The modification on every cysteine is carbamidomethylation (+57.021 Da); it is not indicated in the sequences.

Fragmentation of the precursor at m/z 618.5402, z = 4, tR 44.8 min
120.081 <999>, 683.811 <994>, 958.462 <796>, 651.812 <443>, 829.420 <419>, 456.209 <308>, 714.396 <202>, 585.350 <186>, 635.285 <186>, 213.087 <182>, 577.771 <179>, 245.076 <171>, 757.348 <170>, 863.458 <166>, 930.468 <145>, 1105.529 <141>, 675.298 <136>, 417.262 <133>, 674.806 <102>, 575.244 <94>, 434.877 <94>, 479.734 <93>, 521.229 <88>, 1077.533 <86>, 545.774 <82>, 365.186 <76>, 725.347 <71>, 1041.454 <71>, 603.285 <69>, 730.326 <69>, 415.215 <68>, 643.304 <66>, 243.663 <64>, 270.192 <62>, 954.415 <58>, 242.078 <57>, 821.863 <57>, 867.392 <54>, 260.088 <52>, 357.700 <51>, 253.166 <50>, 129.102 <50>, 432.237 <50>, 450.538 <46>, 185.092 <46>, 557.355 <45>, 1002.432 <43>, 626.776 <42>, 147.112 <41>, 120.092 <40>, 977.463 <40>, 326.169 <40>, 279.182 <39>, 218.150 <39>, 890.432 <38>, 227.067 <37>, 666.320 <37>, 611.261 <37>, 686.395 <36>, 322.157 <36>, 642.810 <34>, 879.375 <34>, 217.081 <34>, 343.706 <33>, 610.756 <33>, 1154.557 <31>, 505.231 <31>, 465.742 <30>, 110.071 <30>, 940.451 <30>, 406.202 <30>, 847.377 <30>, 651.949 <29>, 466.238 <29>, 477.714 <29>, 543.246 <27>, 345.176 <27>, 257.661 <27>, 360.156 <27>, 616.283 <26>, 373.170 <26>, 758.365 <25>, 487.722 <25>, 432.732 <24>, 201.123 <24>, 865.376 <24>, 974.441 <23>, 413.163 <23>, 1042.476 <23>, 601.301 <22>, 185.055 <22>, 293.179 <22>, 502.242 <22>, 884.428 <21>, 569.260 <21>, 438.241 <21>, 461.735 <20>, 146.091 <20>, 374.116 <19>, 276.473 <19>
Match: LRFPAEDEFPDLSSHNNHM[Oxidation]AK
Certainty: firm
Precursor error: -0.8 ppm
Intensity explained: 83%
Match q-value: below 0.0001
Protein match: Creatine kinase B-type (Ckb, Q04447)
Species: Mus musculus
Precursor neutral mass: 2470.132 Da
Order not fixed by the main ion series: L1-R2
Ions assigned: [(110.07, "immonium H"), (120.08, "immonium F"), (129.10, "y1-18"), (147.11, "y1"), (185.09, "int(PD-28)"), (201.12, "y2-17"), (213.09, "int(PD)"), (217.08, "int(ED-28)"), (218.15, "y2"), (227.07, "int(ED-18)"), (245.08, "int(ED)"), (253.17, "b2-17"), (257.66, "b4^2"), (270.19, "b2"), (293.18, "b5^2"), (326.17, "int(PDL)"), (357.70, "b6^2"), (360.16, "int(FPD)"), (365.19, "y3"), (374.12, "int(EDE)"), (406.20, "b7-18^2"), (413.16, "int(PAED)"), (415.22, "b7^2"), (417.26, "b3"), (456.21, "y12^3"), (477.71, "y8^2"), (479.73, "b8^2"), (502.24, "y4"), (505.23, "y13^3"), (521.23, "y9^2"), (545.77, "y10-64^2"), (557.36, "a5"), (569.26, "y10-17^2"), (577.77, "y10^2"), (585.35, "b5"), (603.29, "y11-64^2"), (616.28, "y5"), (626.78, "y11-17^2"), (635.29, "y11^2"), (651.81, "y12-64^2"), (674.81, "y12-18^2"), (675.30, "y12-17^2"), (683.81, "y12^2"), (686.40, "a6"), (714.40, "b6"), (725.35, "y13-64^2"), (730.33, "y6"), (757.35, "y13^2"), (821.86, "y14^2"), (829.42, "b7"), (847.38, "y15-64^2"), (867.39, "y7"), (879.38, "y15^2"), (930.47, "a8"), (940.45, "b8-18"), (954.42, "y8"), (958.46, "b8"), (1041.45, "y9"), (1077.53, "a9"), (1105.53, "b9")]

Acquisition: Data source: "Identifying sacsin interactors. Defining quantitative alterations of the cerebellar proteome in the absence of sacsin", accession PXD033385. Organisms in this study: Homo sapiens and Mus musculus. Sample details: strain: C57BL/6; material: cerebellum; genotype: wild type; extract: whole tissue lysate (8 M urea); method: Orbitrap Exploris 480. Proteins were subjected to digestion with trypsin. Fragmentation mode: HCD.